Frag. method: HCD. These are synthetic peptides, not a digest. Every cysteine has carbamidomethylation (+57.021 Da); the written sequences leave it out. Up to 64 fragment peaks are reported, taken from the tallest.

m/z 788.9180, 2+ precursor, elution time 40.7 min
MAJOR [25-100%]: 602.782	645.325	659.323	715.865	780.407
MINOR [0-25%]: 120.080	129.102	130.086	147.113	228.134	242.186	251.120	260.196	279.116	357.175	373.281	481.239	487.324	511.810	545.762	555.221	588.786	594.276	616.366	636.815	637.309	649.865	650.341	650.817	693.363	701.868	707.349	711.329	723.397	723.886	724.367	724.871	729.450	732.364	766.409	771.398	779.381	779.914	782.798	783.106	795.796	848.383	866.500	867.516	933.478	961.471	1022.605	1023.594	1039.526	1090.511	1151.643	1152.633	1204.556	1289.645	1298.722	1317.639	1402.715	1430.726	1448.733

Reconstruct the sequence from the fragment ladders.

At charge 2+, a precursor m/z of 788.9180 gives a neutral mass of 1575.821 Da.

y ions, from the C-terminus, starting at water plus a proton (19.018):
y1 147.113: +128.095 = K
y2 260.196: +113.083 = L/I
y3 373.281: +113.085 = L/I
y4 487.324: +114.043 = N
y5 616.366: +129.042 = E
y6 729.450: +113.084 = L/I
y8 1022.605: +293.155 = a gap that may be H + R (this step gives no order)
y9 1151.643: +129.038 = E
y10 1298.722: +147.079 = F
From: last y ion; to: whole peptide (MH+); difference: 278.11 = a gap that may be D + Y, or F + M (this step gives no order)

b series, read from the N-terminus, starting from a proton (1.007):
b2 279.116: +278.109 = a gap that may be D + Y, or F + M (this step gives no order)
b4 555.221: +276.105 = a gap that may be E + F (this step gives no order)
b5 711.329: +156.108 = R
b6 848.383: +137.054 = H
b7 961.471: +113.088 = L/I
b8 1090.511: +129.040 = E
b9 1204.556: +114.045 = N
b10 1317.639: +113.083 = L/I
b11 1430.726: +113.087 = L/I
Between the last b ion and the whole peptide (MH+ - H2O): 128.09 = K

So far the sequence reads (278.109 Da)FERHLENLLK, with masses in place of the unread parts. Read L as L or I.

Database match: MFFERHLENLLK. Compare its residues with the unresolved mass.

MF weighs 278.109, for the gap of 278.109.
Calculated mass 1575.823 Da; observed 1575.821 Da.

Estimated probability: 99%
Ions assigned: 120.080 [imm F]; 129.102 [y1-18]; 130.086 [y1-17]; 147.113 [y1]; 228.134 [internal NL]; 242.186 [y2-18]; 251.120 [a2]; 260.196 [y2]; 279.116 [b2]; 357.175 [internal LEN]; 373.281 [y3]; 481.239 [b7(2+)]; 487.324 [y4]; 511.810 [y8(2+)]; 545.762 [b8(2+)]; 555.221 [b4]; 602.782 [b9(2+)]; 616.366 [y5]; 649.865 [y10(2+)]; 650.817 [b10-17(2+)]; 659.323 [b10(2+)]; 707.349 [b11-17(2+)]; 711.329 [b5]; 715.865 [b11(2+)]; 723.397 [y11(2+)]; 729.450 [y6]; 779.914 [precursor-18(2+)]; 780.407 [precursor-17(2+)]; 848.383 [b6]; 933.478 [a7]; 961.471 [b7]; 1022.605 [y8]; 1090.511 [b8]; 1151.643 [y9]; 1204.556 [b9]; 1289.645 [a10]; 1298.722 [y10]; 1317.639 [b10]; 1430.726 [b11]